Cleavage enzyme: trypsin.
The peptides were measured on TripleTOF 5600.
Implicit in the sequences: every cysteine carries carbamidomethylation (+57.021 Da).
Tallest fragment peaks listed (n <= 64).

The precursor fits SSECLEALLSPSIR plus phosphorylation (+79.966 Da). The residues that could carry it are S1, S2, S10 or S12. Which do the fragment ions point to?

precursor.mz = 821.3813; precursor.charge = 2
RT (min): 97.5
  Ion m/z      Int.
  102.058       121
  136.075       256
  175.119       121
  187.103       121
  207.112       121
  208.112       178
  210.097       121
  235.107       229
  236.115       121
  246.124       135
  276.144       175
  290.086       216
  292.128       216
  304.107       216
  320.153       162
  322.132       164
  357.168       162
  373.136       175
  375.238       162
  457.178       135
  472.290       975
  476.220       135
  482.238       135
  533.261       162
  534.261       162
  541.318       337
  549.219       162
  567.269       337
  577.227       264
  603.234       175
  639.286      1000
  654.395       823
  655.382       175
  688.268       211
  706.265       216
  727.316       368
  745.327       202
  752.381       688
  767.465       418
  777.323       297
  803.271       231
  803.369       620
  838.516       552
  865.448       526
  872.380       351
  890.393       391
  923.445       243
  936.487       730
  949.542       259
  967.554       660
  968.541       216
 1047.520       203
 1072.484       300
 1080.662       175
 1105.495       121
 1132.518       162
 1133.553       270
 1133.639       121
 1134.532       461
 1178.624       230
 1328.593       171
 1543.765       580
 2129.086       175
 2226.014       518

Site: S10. Peptide: SSECLEALLS[+79.9663]PSIR. The modification must be on S10, not on S12, to fit y3 at 375.238 and y4 at 472.290. A fit to y5 at 639.286, y6 at 752.381 and y8 at 936.487 is obtained with S10 and not with S2. Supporting ion data: y5 at 639.286, y6 at 752.381 and y8 at 936.487. Fit: S10, not S1.

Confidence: near certain
Fragment ions: y1 = 175.119 | y3 = 375.238 | y4 = 472.290 | y5 = 639.286 | y6 = 752.381 | y7 = 865.448 | y8 = 936.487 | y9++ = 533.261 | y10 = 1178.624 | b5 = 577.227 | b6 = 706.265 | b7 = 777.323 | b8 = 890.393 | y5-H3PO4 = 541.318 | y6-H3PO4 = 654.395 | y7-H3PO4 = 767.465 | y8-H3PO4 = 838.516 | y9-H3PO4 = 967.554 | y9-H2O = 1047.520 | y10-H3PO4 = 1080.662 | b6-H2O = 688.268 | b8-H2O = 872.380 | b10-H3PO4 = 1072.484